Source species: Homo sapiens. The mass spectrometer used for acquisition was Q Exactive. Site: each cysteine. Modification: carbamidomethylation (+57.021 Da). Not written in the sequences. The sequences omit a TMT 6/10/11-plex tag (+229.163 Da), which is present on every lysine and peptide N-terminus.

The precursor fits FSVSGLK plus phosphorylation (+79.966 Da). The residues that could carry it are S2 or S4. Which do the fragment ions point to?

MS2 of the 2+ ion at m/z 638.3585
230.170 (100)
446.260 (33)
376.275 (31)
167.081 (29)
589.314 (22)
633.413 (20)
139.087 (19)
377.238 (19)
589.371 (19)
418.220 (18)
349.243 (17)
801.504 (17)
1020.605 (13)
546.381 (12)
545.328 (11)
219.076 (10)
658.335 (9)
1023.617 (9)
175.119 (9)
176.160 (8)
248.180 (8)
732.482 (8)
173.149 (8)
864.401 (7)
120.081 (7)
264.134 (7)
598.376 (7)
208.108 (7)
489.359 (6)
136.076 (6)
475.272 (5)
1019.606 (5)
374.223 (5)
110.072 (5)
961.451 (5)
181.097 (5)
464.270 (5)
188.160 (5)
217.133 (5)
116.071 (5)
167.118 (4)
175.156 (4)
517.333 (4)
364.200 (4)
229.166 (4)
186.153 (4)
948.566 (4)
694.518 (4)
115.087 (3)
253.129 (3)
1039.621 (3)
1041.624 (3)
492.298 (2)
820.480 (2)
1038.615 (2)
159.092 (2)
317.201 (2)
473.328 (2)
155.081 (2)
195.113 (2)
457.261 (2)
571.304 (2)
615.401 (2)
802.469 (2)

Looking at y4 at 633.413 and y5 at 732.482, the match is with S2, not with S4. S2 is the site: FS[Phospho]VSGLK.

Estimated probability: 98%
What each peak is: tag ion = 230.170; b2-H3PO4 = 446.260; y1 = 376.275; y4 = 633.413; b1 = 377.238; precursor-H3PO4^2 = 589.371; a1 = 349.243; y6-H3PO4 = 801.504; y3 = 546.381; b3-H3PO4 = 545.328; y5 = 732.482; imm F = 120.081; y2 = 489.359; y4-H2O = 615.401; b6-H3PO4 = 802.469